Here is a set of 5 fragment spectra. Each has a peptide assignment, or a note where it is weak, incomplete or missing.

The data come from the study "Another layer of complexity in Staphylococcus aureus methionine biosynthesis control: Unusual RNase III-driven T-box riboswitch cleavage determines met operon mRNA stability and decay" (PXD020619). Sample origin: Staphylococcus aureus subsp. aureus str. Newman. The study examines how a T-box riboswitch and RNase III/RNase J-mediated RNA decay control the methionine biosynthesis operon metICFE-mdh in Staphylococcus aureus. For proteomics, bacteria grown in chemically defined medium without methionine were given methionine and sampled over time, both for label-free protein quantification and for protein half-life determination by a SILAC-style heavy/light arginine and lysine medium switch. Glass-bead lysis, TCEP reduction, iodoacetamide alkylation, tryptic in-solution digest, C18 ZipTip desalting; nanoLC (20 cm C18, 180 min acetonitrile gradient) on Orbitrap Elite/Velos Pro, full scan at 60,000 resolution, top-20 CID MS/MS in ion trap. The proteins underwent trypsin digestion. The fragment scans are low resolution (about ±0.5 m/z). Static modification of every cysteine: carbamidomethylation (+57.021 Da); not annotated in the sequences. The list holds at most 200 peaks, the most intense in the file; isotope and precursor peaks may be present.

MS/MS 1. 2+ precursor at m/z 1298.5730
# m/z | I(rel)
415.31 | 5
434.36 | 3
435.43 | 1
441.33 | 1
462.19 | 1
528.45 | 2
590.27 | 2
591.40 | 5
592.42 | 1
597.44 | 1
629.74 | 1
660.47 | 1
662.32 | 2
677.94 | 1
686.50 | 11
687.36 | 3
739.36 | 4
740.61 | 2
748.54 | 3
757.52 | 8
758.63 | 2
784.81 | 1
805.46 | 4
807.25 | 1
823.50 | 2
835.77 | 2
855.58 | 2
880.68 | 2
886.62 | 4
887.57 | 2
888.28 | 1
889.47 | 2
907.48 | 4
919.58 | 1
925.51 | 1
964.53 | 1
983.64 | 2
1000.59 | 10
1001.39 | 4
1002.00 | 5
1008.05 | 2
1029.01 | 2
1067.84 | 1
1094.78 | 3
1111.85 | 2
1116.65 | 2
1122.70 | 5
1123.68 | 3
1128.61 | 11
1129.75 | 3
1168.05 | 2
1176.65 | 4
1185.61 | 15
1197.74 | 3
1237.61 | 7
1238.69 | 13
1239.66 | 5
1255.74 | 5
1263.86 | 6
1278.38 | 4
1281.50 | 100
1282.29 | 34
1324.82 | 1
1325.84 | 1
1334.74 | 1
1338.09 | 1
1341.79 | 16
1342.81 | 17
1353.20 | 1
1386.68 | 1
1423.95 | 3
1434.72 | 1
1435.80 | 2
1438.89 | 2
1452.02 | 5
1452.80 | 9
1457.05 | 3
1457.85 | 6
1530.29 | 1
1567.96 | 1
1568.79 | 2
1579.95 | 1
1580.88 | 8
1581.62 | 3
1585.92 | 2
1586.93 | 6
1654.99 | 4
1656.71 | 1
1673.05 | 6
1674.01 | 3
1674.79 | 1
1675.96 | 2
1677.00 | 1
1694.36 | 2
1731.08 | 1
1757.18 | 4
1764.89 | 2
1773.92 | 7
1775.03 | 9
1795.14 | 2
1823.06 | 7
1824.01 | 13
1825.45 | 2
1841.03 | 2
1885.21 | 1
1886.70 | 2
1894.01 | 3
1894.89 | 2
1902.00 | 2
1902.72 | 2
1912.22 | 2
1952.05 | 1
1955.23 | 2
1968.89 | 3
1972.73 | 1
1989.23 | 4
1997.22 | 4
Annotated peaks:
y3 415.31
y4 528.45
y6 686.50
y7 757.52
y8 886.62
y9 1000.59
y10 1128.61
y12 1341.79
y14 1585.92
y16 1773.92
y20(2+) 1116.65
b7 823.50
b11 1255.74
y13-18 1438.89
y15-18 1654.99
b5-17 591.40
b7-18 805.46
b8-17 907.48
b10-18 1122.70
b11-18 1237.61
b11-17 1238.69
b17-17 1894.01
b5-17 13C 592.42
y6 13C 687.36
y7 13C 758.63
y8 13C 887.57
y10 13C 1129.75
b11-17 13C 1239.66
y16 13C 1775.03
b17-17 13C 1894.89
Proposed peptide: QVHNESQTSEDNVQNEAGTIDDR(+10.01)
Estimated confidence: 99%
Precursor mass error: +0.2 ppm | Cleavages seen: 11 of 22

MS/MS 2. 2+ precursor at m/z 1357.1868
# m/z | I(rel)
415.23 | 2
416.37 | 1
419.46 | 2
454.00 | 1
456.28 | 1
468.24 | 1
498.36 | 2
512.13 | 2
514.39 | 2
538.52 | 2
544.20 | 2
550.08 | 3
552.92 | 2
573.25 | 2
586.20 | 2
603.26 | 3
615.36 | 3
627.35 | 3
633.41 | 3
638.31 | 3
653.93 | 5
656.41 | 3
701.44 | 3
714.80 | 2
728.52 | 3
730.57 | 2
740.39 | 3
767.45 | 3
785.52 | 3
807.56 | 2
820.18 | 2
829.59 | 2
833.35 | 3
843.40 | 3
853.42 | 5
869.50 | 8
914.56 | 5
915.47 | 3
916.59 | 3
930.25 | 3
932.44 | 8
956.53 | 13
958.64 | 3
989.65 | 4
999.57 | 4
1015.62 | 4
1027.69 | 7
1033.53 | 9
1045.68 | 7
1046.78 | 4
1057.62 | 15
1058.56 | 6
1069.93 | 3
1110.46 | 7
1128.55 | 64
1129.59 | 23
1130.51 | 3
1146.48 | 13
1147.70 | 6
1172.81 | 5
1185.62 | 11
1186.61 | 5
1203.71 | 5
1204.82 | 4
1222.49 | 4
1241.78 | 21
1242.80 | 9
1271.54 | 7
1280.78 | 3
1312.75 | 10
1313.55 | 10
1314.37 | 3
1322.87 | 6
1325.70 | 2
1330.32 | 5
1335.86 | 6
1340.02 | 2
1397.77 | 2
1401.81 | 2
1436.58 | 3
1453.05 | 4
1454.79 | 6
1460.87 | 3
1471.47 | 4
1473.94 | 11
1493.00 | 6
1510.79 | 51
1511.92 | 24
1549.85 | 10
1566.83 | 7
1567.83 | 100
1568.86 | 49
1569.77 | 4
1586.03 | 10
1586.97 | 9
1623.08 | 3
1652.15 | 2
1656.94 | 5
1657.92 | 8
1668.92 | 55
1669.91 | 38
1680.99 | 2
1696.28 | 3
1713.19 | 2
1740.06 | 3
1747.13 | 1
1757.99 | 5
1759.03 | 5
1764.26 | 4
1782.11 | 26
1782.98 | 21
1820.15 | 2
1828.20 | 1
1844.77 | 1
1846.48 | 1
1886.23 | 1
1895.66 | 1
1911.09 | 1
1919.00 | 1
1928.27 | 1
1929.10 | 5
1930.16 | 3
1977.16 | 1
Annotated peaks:
y9 869.50
y10 956.53
y11 1057.62
y12 1128.55
y13 1241.78
y14 1312.75
y16 1510.79
y17 1567.83
y18 1668.92
y19 1782.11
y20 1929.10
b7 656.41
b8 785.52
b9 932.44
b10 1045.68
b11 1146.48
b12 1203.71
b16 1586.03
b17 1656.94
b18 1757.99
y17-18 1549.85
y20-18 1911.09
b7-18 638.31
b8-18 767.45
b9-18 914.56
b10-18 1027.69
b12-18 1185.62
b15-18 1454.79
b18-18 1740.06
b10 13C 1046.78
y11 13C 1058.56
y12 13C 1129.59
b12 13C 1204.82
y13 13C 1242.80
y16 13C 1511.92
y17 13C 1568.86
b16 13C 1586.97
y18 13C 1669.91
b18 13C 1759.03
y19 13C 1782.98
y20 13C 1930.16
Proposed peptide: AGIEGLDEFLTGPTAIATSSEDAVAAAK(+8.01)
Estimated confidence: 90%
Precursor mass error: +0.2 ppm | Cleavages seen: 12 of 27

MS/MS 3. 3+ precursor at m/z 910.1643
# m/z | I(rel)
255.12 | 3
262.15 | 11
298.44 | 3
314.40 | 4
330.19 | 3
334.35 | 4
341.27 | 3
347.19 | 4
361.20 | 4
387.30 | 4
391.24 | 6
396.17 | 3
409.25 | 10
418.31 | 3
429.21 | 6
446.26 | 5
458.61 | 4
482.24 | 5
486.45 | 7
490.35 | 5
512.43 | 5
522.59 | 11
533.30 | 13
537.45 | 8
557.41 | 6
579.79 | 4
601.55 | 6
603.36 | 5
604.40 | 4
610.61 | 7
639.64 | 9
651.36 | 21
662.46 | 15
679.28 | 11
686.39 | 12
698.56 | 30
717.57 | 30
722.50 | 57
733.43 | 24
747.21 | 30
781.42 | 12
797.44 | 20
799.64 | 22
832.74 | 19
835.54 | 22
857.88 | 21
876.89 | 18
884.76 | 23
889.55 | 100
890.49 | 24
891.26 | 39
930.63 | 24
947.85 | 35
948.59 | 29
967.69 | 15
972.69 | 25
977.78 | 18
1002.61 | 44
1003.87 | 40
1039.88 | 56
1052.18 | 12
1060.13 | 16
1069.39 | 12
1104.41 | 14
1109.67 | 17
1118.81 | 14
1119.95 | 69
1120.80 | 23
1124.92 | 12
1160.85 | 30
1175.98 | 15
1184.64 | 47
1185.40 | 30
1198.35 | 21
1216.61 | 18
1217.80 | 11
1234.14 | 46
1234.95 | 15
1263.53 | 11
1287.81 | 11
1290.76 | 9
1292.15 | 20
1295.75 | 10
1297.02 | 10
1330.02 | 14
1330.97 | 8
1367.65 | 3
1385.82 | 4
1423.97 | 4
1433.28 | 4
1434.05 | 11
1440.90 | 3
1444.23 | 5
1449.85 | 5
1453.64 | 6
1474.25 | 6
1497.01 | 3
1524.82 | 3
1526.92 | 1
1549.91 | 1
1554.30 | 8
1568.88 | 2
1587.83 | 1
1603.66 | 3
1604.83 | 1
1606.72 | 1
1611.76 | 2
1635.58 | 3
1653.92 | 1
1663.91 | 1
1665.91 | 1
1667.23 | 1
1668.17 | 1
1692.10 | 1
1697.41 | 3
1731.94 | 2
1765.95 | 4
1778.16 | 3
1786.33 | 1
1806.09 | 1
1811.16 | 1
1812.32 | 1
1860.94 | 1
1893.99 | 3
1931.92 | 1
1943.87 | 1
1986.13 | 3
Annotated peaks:
y2 262.15
y3 409.25
y4 522.59
y5 651.36
y6 722.50
y7 835.54
y7(2+) 418.31
y8 948.59
y10 1118.81
y13 1434.05
y13(2+) 717.57
y20(2+) 1109.67
b11(2+) 533.30
b13 1295.75
b18(2+) 891.26
b19 1893.99
b19(2+) 947.85
b20(2+) 1003.87
b21(2+) 1039.88
b22(2+) 1104.41
b23(2+) 1160.85
b24(2+) 1234.14
y3-18 391.24
y8-18 930.63
b13-18(2+) 639.64
Proposed peptide: AGSPVVLKPSEETPFAAVILAEIFDK
Estimated confidence: 90%
Precursor mass error: -0.9 ppm | Cleavages seen: 11 of 25

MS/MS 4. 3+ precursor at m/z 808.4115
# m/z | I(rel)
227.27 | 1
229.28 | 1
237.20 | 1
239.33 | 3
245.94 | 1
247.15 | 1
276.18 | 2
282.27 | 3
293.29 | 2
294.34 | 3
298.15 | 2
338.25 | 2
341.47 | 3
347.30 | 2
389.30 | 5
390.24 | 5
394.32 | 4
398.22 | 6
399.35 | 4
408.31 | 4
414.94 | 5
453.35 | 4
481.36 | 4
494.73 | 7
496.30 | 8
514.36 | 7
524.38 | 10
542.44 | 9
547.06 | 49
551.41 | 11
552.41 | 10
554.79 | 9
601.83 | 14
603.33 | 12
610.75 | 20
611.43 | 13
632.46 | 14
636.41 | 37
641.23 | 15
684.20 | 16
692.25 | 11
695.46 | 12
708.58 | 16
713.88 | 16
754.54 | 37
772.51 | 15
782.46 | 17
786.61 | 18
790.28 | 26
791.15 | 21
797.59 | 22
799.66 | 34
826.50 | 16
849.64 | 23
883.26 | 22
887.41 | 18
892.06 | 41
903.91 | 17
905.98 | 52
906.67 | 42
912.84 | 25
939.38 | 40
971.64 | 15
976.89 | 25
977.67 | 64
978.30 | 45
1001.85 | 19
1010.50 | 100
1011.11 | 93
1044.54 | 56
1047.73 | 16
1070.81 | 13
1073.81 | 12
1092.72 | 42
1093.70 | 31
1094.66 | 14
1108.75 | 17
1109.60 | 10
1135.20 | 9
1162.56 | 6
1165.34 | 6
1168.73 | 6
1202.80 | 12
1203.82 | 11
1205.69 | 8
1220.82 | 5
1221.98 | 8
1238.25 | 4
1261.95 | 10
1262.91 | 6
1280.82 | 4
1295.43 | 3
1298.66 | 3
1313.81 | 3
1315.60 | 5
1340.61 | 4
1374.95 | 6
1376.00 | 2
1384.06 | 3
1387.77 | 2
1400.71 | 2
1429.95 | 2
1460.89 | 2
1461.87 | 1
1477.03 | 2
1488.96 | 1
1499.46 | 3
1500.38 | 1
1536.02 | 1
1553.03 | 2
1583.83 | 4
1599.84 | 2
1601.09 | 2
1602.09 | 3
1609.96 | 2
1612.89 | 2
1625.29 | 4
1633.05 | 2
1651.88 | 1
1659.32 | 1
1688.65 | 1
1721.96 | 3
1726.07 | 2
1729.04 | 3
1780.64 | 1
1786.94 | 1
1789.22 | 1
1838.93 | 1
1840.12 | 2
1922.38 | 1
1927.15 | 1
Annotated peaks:
y6 636.41
y11 1220.82
y11(2+) 610.75
y12(2+) 692.25
y16(2+) 892.06
y18(2+) 976.89
b5 542.44
b6 641.23
b7 754.54
b18(2+) 971.64
b21(2+) 1135.20
y15-18(2+) 826.50
b5-18 524.38
b15-18 1583.83
a5 514.36
Proposed peptide: EIEVAVLGNDYPEATWPGEVVK(+8.01)
Estimated confidence: 45%

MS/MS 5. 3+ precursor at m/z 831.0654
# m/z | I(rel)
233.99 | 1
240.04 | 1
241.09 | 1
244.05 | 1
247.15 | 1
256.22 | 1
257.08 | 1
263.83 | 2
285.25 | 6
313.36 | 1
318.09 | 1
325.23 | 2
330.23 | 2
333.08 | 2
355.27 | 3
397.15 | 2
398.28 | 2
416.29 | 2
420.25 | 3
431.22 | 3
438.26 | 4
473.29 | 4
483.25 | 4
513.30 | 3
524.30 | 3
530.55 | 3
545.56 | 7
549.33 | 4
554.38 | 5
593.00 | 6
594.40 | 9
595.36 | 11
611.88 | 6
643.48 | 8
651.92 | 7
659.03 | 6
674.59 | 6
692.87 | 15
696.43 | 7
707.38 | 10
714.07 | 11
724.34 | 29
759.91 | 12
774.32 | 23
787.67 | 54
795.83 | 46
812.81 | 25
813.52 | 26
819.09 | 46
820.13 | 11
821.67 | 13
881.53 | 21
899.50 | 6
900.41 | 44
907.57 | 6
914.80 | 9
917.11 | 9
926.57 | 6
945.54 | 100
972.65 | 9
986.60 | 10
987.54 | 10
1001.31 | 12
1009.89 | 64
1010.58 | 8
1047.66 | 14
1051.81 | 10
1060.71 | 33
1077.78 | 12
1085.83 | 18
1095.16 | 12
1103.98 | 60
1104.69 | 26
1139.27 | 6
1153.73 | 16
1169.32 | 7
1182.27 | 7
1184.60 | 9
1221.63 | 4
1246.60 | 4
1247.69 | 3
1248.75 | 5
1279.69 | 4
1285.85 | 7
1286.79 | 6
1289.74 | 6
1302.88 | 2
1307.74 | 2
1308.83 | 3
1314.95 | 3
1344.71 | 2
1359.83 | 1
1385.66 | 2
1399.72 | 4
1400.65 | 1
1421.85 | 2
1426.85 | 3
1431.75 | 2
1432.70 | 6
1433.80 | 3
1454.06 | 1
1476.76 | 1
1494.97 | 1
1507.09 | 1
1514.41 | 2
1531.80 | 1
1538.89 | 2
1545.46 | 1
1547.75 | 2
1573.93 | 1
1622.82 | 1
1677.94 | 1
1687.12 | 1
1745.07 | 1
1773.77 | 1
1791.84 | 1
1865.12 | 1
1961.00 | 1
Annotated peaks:
y3 416.29
y7 900.41
y8 1047.66
y8(2+) 524.30
y9 1184.60
y9(2+) 593.00
y11(2+) 692.87
y12 1547.75
y12(2+) 774.32
y14(2+) 881.53
y15(2+) 917.11
y15(3+) 611.88
y16(2+) 945.54
y17(2+) 1009.89
y18(2+) 1060.71
y18(3+) 707.38
y19(2+) 1103.98
y20(2+) 1153.73
y21(2+) 1182.27
b3 285.25
b5 473.29
b13 1307.74
b21(2+) 1169.32
y3-18 398.28
y4-17 513.30
y19-18(2+) 1095.16
b4-17 355.27
b9-18 813.52
b10-18 926.57
b14-18(2+) 714.07
b15-18(2+) 787.67
b18-18(2+) 972.65
y17-18(2+) or y17-17(2+) 1001.31
y18-18(2+) or y18-17(2+) 1051.81
Proposed peptide: QGVSTEGATIYVTHFPCLNCTK(+8.01)
Estimated confidence: 99%
Precursor mass error: -0.8 ppm | Cleavages seen: 15 of 21